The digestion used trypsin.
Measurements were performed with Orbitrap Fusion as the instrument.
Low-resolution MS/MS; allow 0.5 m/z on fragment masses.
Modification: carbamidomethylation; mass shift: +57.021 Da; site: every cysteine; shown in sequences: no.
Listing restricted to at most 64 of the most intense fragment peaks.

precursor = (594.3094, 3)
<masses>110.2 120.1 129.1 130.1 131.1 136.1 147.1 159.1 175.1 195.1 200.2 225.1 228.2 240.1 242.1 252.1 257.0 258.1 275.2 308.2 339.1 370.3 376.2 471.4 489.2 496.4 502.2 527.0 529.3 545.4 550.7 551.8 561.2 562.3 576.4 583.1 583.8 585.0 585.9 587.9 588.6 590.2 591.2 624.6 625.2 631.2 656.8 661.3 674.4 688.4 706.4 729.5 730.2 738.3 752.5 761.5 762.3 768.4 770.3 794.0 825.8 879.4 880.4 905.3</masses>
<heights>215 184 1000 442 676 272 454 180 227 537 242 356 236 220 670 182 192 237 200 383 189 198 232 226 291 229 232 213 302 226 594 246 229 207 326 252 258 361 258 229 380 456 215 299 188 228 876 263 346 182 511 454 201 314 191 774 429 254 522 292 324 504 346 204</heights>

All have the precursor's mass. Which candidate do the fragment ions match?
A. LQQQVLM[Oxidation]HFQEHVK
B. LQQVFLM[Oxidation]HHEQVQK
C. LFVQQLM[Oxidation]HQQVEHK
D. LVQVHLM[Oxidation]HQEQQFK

Select B (LQQVFLM[Oxidation]HHEQVQK).

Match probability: 99%
Fragment assignments:
m/z 110.2: Imm-H
m/z 120.1: Imm-F
m/z 129.1: y1-H2O
m/z 147.1: y1
m/z 242.1: b2
m/z 258.1: y2-NH3
m/z 275.2: y2
m/z 370.3: b3
m/z 471.4: y11+++
m/z 502.2: y4
m/z 527.0: y8++
m/z 588.6: precursor-H2O+++
m/z 631.2: y5
m/z 656.8: y10++
m/z 706.4: y11++
m/z 729.5: b6
m/z 768.4: y6
m/z 770.3: y12++
m/z 905.3: y7